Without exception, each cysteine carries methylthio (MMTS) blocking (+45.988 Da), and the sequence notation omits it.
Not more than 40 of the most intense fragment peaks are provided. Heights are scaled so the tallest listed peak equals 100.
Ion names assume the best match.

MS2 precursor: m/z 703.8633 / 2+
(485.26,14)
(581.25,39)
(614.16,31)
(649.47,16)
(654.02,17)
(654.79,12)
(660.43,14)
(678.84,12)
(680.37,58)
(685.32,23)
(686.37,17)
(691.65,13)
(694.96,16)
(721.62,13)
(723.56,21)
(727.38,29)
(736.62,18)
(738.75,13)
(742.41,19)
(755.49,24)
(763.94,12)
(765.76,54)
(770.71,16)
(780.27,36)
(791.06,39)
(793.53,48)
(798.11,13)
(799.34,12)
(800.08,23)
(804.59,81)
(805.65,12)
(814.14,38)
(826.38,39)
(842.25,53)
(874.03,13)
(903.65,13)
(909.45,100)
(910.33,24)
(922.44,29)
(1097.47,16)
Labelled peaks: b4 485.26, y5 581.25, b5 614.16, y6 680.37, prec-H2O^2 694.96, b6 727.38, y7 793.53, b7 826.38, y8 922.44, b10 1097.47
Rank 1: (-17.03)-QEMLEIVSAIYK, fairly confident, 90%
Molecular formula: C64H103N13O20S | Share of listed intensity explained: 29% | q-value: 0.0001 | Source protein: EF-hand domain-containing protein (BEMITA_LOCUS9531, A0A9P0ADJ2) | Residues: 119-130 | Taxon: Bemisia tabaci | Stretches of unproven order: Q1-L4, S8-I10, Y11-K12

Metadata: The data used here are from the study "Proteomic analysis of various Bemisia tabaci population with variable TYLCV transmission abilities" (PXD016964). In terms of species, the sample is from Bemisia tabaci. Conditions of this sample: material: whole adult insects; medium: cotton seedlings. Digested with trypsin. The mass spectrometer used for acquisition was LTQ Orbitrap Velos. Fragment m/z values are accurate only to about 0.5.